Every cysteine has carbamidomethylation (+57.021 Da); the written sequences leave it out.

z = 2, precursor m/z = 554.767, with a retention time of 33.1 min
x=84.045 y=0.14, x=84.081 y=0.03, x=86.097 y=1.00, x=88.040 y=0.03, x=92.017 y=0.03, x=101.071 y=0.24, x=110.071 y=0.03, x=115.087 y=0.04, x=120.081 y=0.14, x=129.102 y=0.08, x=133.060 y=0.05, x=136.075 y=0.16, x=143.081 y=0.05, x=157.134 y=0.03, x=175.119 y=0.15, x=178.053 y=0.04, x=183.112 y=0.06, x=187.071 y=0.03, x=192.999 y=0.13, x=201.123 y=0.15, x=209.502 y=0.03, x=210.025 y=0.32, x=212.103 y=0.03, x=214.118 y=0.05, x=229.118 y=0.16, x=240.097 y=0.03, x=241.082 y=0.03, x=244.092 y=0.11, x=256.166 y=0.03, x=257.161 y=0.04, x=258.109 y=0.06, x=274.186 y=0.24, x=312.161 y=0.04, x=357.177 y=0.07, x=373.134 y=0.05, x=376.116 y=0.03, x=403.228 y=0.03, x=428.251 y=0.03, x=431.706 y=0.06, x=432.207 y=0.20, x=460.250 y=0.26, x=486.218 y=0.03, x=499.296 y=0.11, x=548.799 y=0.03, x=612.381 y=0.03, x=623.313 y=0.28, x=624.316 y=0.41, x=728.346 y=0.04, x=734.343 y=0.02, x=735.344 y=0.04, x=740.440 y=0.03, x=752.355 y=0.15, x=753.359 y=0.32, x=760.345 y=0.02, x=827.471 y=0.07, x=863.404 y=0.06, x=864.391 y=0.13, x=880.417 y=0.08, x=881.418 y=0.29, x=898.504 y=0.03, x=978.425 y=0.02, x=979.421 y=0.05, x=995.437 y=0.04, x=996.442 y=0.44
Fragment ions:
175.119: y1+ +R
274.186: y2+ +V
403.228: y3+ +E
460.250: y4+ +G
623.313: y5+ +Y
312.161: y5++
752.355: y6+ +E
880.417: y7+ +Q
995.437: y8+ +D
229.118: b2+ +ID
357.177: b3+ +Q
486.218: b4+ +E
257.161: y2-NH3+
734.343: y6-H2O+
431.706: y7-H2O++
201.123: a2+
187.071: int. GE
240.097: int. QE-H2O
244.092: int. DQ
258.109: int. QE
373.134: int. DQE
84.045: immonium E-H2O
86.097: immonium L/I
88.040: immonium D
101.071: immonium Q
136.075: immonium Y
Putative IDs:
#1 IDQEYGEVR: 99%
Molecular formula: C47H73N13O18; Monoisotopic mass: 1107.5197 Da; Explained intensity: 50%; Protein: Bifunctional aldehyde dehydrogenase/enoyl-CoA hydratase (RAM_07940, A0A9R0U6Z7); Protein positions: 640-648; Species: Amycolatopsis mediterranei

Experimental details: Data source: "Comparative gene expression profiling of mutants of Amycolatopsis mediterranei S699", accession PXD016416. The sample analysed here came from Amycolatopsis mediterranei S699. Recorded for this sample: material: cells. enzyme=trypsin. Acquisition was done on Q Exactive.